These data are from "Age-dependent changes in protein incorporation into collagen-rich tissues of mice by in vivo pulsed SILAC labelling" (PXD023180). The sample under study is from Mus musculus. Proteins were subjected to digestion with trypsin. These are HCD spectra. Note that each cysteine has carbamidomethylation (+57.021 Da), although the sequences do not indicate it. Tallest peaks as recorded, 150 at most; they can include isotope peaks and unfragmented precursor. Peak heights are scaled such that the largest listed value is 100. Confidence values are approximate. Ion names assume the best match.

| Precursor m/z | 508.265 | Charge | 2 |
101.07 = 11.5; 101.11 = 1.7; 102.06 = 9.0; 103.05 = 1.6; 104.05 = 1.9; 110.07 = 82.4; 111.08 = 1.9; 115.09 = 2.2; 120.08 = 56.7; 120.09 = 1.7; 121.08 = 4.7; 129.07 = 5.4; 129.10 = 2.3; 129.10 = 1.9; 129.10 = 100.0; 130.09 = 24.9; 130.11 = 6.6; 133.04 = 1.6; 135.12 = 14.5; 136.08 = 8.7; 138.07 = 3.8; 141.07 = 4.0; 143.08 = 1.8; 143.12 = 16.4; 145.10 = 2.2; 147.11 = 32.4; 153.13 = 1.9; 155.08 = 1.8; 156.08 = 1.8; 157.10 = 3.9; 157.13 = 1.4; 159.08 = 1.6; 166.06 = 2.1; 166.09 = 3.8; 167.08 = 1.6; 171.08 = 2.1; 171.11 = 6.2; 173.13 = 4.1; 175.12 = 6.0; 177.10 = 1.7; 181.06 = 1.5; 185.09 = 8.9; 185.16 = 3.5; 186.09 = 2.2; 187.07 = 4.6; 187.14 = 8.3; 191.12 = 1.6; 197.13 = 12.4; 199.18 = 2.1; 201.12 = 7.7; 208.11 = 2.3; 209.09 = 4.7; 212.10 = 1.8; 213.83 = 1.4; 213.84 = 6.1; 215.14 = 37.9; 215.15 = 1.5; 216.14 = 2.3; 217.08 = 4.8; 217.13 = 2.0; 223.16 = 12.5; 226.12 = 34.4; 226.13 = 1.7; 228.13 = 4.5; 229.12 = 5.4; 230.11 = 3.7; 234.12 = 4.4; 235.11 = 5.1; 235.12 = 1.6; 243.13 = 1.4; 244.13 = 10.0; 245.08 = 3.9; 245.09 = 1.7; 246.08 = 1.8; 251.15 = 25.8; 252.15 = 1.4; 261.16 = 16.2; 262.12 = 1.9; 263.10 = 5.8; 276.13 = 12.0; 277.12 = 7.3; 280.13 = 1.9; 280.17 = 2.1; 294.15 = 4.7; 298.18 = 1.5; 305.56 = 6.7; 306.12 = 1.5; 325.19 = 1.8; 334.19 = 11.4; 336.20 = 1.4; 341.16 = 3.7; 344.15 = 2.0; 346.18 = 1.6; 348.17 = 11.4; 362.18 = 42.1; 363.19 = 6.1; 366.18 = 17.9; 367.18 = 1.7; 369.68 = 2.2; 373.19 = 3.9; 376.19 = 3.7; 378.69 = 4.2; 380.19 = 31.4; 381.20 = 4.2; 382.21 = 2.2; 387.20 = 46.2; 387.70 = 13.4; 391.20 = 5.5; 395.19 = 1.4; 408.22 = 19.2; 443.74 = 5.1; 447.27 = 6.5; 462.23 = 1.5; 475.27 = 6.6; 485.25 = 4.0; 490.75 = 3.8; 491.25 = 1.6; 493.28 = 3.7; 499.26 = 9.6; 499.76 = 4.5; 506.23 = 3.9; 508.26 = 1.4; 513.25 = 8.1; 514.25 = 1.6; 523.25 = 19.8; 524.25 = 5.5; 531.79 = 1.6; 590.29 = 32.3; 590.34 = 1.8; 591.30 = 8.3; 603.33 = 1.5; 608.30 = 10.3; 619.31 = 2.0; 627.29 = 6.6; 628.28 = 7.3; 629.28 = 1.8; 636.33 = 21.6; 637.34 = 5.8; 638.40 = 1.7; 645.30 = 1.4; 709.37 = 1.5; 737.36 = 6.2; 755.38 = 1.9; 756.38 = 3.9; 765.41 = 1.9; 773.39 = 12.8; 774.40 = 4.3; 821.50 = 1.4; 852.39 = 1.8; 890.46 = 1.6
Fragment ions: y1 +K = 147.11; y2 +N = 261.16; y3 +F = 408.22; y4 +D = 523.25; y5 +L = 636.33; y6 +H = 773.39; y6^2+ = 387.20; y7^2+ +L = 443.74; b2 +EL = 243.13; b3 +H = 380.19; b4 +L = 493.28; b5 +D = 608.30; b6 +F = 755.38; y1-H2O = 129.10; y1-NH3 = 130.09; y2-NH3 = 244.13; y3-NH3 = 391.20; y4-NH3 = 506.23; y5-NH3 = 619.31; y6-NH3^2+ = 378.69; b3-H2O = 362.18; b4-H2O = 475.27; b5-H2O = 590.29; b6-H2O = 737.36; b7-NH3 = 852.39; a1 = 102.06; a2 = 215.14; precursor-H2O^2+ = 499.26; precursor^2+ = 508.26; internal LD-CO = 201.12; internal LH-CO = 223.16; internal LD = 229.12; internal FN-CO = 234.12; internal DF-CO = 235.11; internal LH = 251.15; internal FN = 262.12; internal DF = 263.10; internal HLD = 366.18; internal LDF = 376.19; internal HLDF = 513.25; imm K = 101.11; imm H = 110.07; imm F = 120.08; imm H isotope = 111.08; imm F isotope = 121.08; y1-H2O isotope = 130.11; a2 isotope = 216.14; internal LH isotope = 252.15; b3-H2O isotope = 363.19; internal HLD isotope = 367.18; b3 isotope = 381.20; y6^2+ isotope = 387.70; precursor-H2O^2+ isotope = 499.76; internal HLDF isotope = 514.25; y4 isotope = 524.25; b5-H2O isotope = 591.30; y5 isotope = 637.34; y6 isotope = 774.40
Possible identities:
- ELHLDFNK (confidence 0.99)
Mods: none
Elemental formula: C46H70N12O14
Monoisotopic mass: 1014.5134 Da
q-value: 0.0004
Protein match: Asporin (Aspn, Q99MQ4)
Location: 238-245
Precursor neutral mass: 1014.515 Da
Peptide ends: one end was not made by the enzyme
Residues whose order the peaks leave open: none